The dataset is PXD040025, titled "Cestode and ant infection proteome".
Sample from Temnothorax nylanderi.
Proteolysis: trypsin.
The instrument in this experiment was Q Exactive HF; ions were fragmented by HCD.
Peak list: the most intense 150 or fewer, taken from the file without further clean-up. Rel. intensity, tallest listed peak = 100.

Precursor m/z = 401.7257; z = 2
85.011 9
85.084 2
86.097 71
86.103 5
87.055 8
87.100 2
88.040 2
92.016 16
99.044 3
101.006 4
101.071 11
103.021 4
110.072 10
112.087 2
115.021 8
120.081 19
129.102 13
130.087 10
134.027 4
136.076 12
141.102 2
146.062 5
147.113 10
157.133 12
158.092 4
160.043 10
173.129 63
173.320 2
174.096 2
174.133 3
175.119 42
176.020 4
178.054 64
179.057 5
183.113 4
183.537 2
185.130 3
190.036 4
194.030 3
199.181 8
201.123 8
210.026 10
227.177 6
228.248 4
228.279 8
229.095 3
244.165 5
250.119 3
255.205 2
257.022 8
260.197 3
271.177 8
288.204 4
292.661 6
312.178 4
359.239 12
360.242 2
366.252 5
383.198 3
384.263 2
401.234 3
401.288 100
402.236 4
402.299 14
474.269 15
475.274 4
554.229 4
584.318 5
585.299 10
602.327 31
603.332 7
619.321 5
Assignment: SLQDAIR, 99%
Modified residues: none | Elemental formula: C33H59N11O12 | Precursor error: +3.0 ppm | Matched intensity: 43% | Precursor neutral mass: 801.437 Da
Ion assignments: 175.12: y1, 288.20: y2, 359.24: y3, 474.27: y4, 602.33: y5, 201.12: b2, 158.09: y1-17, 271.18: y2-17, 584.32: y5-18, 585.30: y5-17, 292.66: y5-18^2, 183.11: b2-18, 173.13: a2, 157.13: int AI-28, 185.13: int AI, 86.10: imm(L/I), 88.04: imm(D), 101.07: imm(Q), 112.09: imm(R-17), 87.10: imm(L/I)+i, 174.13: a2+i, 360.24: y3+i, 475.27: y4+i, 603.33: y5+i